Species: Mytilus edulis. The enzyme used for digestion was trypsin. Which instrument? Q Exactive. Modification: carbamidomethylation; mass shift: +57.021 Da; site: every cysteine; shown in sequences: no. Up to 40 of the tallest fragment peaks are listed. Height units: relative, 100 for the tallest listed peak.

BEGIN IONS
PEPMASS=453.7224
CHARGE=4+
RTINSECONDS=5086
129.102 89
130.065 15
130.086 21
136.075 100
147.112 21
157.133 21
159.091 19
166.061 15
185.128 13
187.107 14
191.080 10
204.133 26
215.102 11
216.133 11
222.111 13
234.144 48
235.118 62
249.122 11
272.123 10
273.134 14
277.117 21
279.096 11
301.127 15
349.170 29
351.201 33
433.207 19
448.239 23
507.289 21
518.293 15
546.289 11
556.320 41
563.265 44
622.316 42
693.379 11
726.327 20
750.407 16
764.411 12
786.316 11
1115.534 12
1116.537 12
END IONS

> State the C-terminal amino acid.
Residue: lysine (K).

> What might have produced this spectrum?
#1 LPHYWSDYKDGVFGK (very strong)

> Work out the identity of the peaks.
y(1)-H2O+ = 129.10; y(1)-NH3+ = 130.09; imm. Y = 136.08; y(1)+ = 147.11; imm. W = 159.09; y(2)-NH3+ = 187.11; y(2)+ = 204.13; internal DGV = 272.12; y(3)+ = 351.20; y(8)-H2O++ = 448.24; y(5)+ = 507.29; y(6)+ = 622.32; y(7)+ = 750.41; internal PHYWSD = 786.32; y(10)+ = 1115.53; y(10)+ isotope = 1116.54

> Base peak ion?
The ion observed at m/z 136.075 is imm. Y. It represents the immonium ion of tyrosine.

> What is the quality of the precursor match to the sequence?
Calc. m/z 453.7242, error -4.1 ppm.